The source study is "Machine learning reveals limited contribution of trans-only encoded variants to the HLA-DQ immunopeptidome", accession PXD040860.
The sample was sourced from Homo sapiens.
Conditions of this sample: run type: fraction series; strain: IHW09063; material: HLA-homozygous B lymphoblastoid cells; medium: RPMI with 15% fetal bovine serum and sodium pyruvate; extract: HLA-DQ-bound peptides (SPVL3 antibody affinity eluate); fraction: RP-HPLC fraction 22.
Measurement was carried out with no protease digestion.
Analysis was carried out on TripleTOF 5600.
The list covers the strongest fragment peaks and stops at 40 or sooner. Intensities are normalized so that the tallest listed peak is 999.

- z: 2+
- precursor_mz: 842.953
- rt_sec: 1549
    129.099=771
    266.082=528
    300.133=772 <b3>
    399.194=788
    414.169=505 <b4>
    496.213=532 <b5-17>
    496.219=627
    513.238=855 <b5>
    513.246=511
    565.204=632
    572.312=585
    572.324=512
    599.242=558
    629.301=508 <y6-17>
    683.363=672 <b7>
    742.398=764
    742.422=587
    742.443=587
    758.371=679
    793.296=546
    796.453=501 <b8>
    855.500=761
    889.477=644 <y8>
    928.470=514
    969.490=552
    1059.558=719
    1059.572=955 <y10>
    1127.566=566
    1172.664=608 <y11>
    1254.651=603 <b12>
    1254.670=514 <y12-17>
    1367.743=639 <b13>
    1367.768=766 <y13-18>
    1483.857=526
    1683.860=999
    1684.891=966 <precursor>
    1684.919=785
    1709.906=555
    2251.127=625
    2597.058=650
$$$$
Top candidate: NGQNVIGLKDSQIADI
Est. probability: 99%
PTMs: none
Molecular formula: C71H121N21O26
Calculated mass: 1683.8792 Da
Matched intensity: 39%
Bonds covered: 8 of 15
Protein's organism: Homo sapiens
Neutral mass: 1683.891 Da